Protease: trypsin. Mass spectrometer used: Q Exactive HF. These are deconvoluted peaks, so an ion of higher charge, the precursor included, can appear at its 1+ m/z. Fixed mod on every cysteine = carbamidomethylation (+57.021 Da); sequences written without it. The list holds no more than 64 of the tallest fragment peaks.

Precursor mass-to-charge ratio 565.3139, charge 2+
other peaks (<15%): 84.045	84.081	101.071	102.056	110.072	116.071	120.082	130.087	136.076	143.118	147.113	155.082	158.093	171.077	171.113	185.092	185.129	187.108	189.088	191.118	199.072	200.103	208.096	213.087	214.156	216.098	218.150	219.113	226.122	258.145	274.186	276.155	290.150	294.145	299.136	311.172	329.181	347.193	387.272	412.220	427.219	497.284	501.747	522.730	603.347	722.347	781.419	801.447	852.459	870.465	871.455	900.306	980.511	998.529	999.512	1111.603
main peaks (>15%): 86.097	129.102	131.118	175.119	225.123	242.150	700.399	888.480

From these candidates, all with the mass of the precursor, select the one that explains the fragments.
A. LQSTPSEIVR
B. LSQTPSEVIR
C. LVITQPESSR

Pick A, LQSTPSEIVR.

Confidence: almost certain, 99%
Labelled peaks: 84.045: imm E-H2O, 86.097: imm L/I, 101.071: imm Q, 102.056: imm E, 158.093: y1-NH3, 171.077: internal ST-H2O, 175.119: y1, 185.092: internal PS, 189.088: internal ST, 214.156: a2, 216.098: internal QS, 225.123: b2-NH3, 242.150: b2, 274.186: y2, 311.172: b3-H2O, 329.181: b3, 387.272: y3, 412.220: b4-H2O, 427.219: internal PSEI, 603.347: y5, 700.399: y6, 801.447: y7, 870.465: y8-H2O, 871.455: y8-NH3, 888.480: y8, 998.529: y9-H2O, 999.512: y9-NH3